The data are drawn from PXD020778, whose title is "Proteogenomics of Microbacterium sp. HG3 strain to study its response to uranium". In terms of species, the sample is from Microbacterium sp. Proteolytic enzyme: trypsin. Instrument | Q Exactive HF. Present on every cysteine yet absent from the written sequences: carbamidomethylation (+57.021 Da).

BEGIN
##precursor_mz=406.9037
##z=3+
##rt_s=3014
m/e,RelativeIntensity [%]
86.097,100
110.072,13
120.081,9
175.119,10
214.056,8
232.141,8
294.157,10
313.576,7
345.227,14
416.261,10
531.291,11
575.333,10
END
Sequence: GVHPALIDALGR (99%)
PTMs: none | Chemical formula: C54H91N17O15 | Precursor mass error: +1.0 ppm | Intensity explained: 89% | Precursor neutral mass: 1217.689 Da
Annotation: Imm-L/I = 86.097, Imm-H = 110.072, y1 = 175.119, y2 = 232.141, b3 = 294.157, y3 = 345.227, y4 = 416.261, y5 = 531.291, b6 = 575.333